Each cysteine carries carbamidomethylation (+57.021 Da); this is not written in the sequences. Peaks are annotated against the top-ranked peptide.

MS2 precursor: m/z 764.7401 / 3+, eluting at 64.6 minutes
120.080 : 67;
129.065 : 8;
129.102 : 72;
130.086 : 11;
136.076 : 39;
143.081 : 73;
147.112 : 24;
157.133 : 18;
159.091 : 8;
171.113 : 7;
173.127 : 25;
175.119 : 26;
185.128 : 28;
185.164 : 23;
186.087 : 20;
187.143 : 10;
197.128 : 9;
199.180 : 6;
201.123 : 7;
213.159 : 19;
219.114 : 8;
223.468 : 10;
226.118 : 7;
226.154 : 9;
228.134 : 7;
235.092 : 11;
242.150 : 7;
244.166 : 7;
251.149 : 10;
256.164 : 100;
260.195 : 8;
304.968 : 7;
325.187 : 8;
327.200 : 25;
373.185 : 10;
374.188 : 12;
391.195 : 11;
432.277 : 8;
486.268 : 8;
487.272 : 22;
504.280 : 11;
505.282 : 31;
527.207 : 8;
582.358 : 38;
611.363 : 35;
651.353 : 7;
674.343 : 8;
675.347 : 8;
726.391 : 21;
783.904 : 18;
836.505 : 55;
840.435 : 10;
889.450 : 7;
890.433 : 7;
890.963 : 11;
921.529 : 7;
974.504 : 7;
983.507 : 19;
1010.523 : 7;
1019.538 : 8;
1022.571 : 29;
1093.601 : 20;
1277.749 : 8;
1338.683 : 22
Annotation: 129.07 internal AG, 129.10 y(1)-H2O, 130.09 y(1)-NH3, 143.08 b(1), 147.11 y(1), 157.13 internal LA-CO, 185.13 internal LA, 186.09 internal GQ, 226.15 y(2)-H2O, 228.13 internal IN, 242.15 internal LAG, 244.17 y(2), 256.16 b(2), 327.20 b(3), 611.36 y(5), 726.39 y(13)++, 783.90 y(14)++, 836.51 y(7), 840.44 y(15)++, 890.96 y(16)++, 974.50 y(18)-H2O++, 983.51 y(18)++, 1010.52 y(19)-NH3++, 1022.57 y(9), 1093.60 y(10), 1338.68 y(12)
Best candidate: [Carbamyl]-VLAGQTLDINMAGEPKPNRPK
How sure: high, 90%
PTMs: carbamylation on the N-terminus; Chemical formula: C98H166N30O31S; Protein match: RNA-binding protein Raly (Raly, Q64012); Location: 79-99; Observed mass: 2291.198 Da; Residues the ladder does not order: G4-Q5, N10-M11, G13-E14, P15-K16, P17-R19

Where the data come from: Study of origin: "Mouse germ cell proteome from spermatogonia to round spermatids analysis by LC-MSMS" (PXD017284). Sampled organism(s): Mus musculus. The sample: material: male germ cells; fraction: fraction 5. Proteolytic enzyme: trypsin. Fragmentation by HCD; spectra measured on Q Exactive HF.